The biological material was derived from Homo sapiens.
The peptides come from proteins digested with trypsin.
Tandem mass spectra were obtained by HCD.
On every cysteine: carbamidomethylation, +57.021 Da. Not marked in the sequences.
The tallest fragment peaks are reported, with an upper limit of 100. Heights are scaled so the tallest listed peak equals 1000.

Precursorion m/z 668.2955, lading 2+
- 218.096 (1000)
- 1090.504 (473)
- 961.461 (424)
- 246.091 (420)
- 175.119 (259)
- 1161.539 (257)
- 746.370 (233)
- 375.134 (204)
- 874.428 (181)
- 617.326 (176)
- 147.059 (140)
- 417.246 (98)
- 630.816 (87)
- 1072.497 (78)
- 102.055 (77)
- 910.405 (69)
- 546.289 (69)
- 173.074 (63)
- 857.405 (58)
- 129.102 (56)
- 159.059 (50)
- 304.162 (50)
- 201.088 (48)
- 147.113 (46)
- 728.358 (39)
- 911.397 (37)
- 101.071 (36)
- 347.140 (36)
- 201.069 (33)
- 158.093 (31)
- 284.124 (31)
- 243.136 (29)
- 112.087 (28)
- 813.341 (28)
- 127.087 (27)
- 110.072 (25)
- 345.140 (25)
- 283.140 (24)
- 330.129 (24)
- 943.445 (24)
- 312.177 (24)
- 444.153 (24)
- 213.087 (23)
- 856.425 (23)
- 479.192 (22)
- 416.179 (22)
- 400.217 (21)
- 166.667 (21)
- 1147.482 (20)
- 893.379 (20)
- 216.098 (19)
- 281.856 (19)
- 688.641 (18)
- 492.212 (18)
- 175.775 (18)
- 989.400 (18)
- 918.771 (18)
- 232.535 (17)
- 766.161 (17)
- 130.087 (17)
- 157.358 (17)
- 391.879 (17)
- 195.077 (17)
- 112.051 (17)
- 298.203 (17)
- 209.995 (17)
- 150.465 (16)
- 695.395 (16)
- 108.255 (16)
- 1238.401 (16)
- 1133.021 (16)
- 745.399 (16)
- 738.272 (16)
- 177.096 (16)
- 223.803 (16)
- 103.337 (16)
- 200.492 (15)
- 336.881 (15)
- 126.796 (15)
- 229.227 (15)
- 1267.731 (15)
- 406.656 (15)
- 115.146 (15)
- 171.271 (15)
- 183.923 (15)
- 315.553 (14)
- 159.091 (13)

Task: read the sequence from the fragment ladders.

The precursor has m/z 668.2955 and charge 2+, which gives a neutral mass of 1334.576 Da.

y ladder as read from the C-terminus, with water plus a proton (19.018) as the base:
y1 175.119: +156.101 = R
y2 304.162: +129.043 = E
y3 417.246: +113.084 = L/I
y4 546.289: +129.043 = E
y5 617.326: +71.037 = A
y6 746.370: +129.044 = E
y7 874.428: +128.058 = Q
y8 961.461: +87.033 = S
y9 1090.504: +129.043 = E
y10 1161.539: +71.035 = A
Delta mass, final y ion to intact peptide (MH+): 174.04 = maybe S + S

b series read N-terminus first; origin at a proton (1.007):
b2 246.091: +245.084 = a gap that fits M + N (order open)
b3 375.134: +129.043 = E

Sequence with mass gaps: [174.04]AESQEAELER. L stands for leucine or isoleucine, which have the same mass.

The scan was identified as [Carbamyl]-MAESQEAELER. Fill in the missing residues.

Gap 174.04 -> [Carbamyl]-M (174.046)
Total: 1334.577 Da calculated, 1334.576 Da from the precursor.

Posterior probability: 0.99
What each peak is: 101.071 immonium Q; 102.055 immonium E; 112.087 immonium R-NH3; 147.059 a1+; 158.093 y1-NH3+; 175.119 y1+; 201.088 int(AE); 216.098 int(SQ); 218.096 a2+; 243.136 int(EL); 246.091 b2+; 304.162 y2+; 330.129 int(EAE); 345.140 int(ESQ); 347.140 a3+; 375.134 b3+; 400.217 y3-NH3+; 416.179 int(AESQ); 417.246 y3+; 444.153 b4-H2O+; 546.289 y4+; 617.326 y5+; 728.358 y6-H2O+; 746.370 y6+; 856.425 y7-H2O+; 857.405 y7-NH3+; 874.428 y7+; 943.445 y8-H2O+; 961.461 y8+; 1072.497 y9-H2O+; 1090.504 y9+; 1161.539 y10+